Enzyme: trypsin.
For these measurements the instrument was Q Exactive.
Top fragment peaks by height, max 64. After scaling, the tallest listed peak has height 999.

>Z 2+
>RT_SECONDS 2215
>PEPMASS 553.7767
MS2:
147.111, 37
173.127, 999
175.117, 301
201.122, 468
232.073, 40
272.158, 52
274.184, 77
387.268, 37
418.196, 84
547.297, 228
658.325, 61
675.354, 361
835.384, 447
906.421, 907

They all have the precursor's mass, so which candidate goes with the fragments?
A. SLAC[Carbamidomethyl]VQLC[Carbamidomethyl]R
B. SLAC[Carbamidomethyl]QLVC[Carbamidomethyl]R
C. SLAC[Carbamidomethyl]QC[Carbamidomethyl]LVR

C; SLAC[Carbamidomethyl]QC[Carbamidomethyl]LVR. Matched fragment ions of the b and y series: 7 for A, 8 for B and 10 for C.

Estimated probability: 0.99
Fragment ions: 173.13 a(2); 175.12 y(1); 201.12 b(2); 232.07 internal AC[Carbamidomethyl]; 272.16 b(3); 274.18 y(2); 387.27 y(3); 418.20 y(6) 2+; 547.30 y(4); 658.33 y(5)-NH3; 675.35 y(5); 835.38 y(6); 906.42 y(7)